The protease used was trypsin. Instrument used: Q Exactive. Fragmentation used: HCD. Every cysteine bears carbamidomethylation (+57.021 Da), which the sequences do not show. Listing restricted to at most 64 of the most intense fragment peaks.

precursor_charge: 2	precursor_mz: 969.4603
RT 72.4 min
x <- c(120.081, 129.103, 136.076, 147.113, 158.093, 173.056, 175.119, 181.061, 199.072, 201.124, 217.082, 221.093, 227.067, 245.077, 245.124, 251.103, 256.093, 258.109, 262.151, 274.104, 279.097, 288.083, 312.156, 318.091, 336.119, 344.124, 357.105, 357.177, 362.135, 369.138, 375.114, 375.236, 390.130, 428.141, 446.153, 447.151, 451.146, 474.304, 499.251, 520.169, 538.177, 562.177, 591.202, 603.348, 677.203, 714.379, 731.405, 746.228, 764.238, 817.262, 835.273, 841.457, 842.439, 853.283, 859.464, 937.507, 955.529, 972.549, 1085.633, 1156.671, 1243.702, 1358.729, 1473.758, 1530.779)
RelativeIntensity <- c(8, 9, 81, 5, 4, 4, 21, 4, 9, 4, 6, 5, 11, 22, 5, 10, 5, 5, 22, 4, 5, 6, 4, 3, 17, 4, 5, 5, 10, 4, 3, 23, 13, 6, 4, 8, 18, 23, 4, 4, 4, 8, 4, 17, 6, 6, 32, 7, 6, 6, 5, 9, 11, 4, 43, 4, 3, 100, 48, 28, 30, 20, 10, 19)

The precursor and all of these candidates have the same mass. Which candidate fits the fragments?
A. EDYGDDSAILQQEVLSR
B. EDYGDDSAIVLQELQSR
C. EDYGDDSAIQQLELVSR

A

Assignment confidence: very high, 99%
Peak labels: 972.549 (y8); 136.076 (Imm-Y); 1085.633 (y9); 859.464 (y7); 731.405 (y6); 1243.702 (y11); 1156.671 (y10); 474.304 (y4); 375.236 (y3); 245.077 (b2); 262.151 (y2); 175.119 (y1); 1358.729 (y12); 1530.779 (y14); 451.146 (int. DYGD); 336.119 (int. DYG); 603.348 (y5); 390.130 (b3-18); 842.439 (y7-17); 227.067 (b2-18); 1473.758 (y13); 251.103 (int. DY-28); 841.457 (y7-18); 447.151 (b4-18); 562.177 (b5-18); 288.083 (int. GDD); 677.203 (b6-18); 714.379 (y6-17); 764.238 (b7-18); 217.082 (a2); 221.093 (int. YG); 279.097 (int. DY); 256.093 (int. DSA-18); 258.109 (int. QE); 835.273 (b8-18); 245.124 (y2-17); 357.177 (int. QEV); 499.251 (int. LQQE); 201.124 (int. LS); 274.104 (int. DSA); 173.056 (int. GD); 158.093 (y1-17); 853.283 (b8); 318.091 (int. DDS); 375.114 (int. GDDS); 955.529 (y8-17)